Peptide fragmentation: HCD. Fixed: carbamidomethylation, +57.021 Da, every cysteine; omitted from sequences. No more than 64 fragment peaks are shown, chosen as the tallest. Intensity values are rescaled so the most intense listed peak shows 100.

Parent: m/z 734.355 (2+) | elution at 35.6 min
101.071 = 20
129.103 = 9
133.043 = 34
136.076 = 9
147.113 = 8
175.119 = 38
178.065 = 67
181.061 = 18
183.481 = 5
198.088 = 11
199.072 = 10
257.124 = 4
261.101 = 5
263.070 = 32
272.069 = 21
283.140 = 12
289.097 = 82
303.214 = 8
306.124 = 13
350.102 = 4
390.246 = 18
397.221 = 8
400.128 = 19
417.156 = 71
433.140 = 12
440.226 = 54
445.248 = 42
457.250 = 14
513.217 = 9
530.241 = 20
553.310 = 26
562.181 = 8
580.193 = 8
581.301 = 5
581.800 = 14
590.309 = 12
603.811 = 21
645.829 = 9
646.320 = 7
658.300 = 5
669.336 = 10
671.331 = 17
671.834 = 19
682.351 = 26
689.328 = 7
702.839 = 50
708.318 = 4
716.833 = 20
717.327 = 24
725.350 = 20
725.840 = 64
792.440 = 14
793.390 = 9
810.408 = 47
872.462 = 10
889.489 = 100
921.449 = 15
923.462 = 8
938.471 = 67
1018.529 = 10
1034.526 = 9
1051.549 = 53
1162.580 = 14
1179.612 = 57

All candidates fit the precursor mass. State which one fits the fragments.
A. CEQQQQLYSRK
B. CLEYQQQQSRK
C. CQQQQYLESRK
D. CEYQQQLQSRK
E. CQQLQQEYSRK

Answer: E, CQQLQQEYSRK. Counting the matched b and y ions gives 4 for A, 3 for B, 8 for C, 3 for D and 14 for E.

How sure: almost certain
Ions assigned:
m/z 289.10: b2
m/z 417.16: b3
m/z 938.47: y7
m/z 725.84: precursor-NH3²⁺
m/z 1179.61: y9
m/z 1051.55: y8
m/z 810.41: y6
m/z 133.04: a1
m/z 682.35: y5
m/z 553.31: y4
m/z 272.07: b2-NH3
m/z 530.24: b4
m/z 725.35: precursor-H2O²⁺
m/z 101.07: immonium Q
m/z 400.13: b3-NH3
m/z 390.25: y3
m/z 921.45: y7-NH3
m/z 581.80: y9-NH3²⁺
m/z 1162.58: y9-NH3
m/z 590.31: y9²⁺
m/z 513.22: b4-NH3
m/z 645.83: y10-NH3²⁺
m/z 136.08: immonium Y
m/z 1034.53: y8-NH3
m/z 129.10: y1-H2O
m/z 793.39: y6-NH3
m/z 303.21: y2
m/z 147.11: y1
m/z 658.30: b5
m/z 261.10: a2
m/z 581.30: y9-H2O²⁺
m/z 257.12: int QQ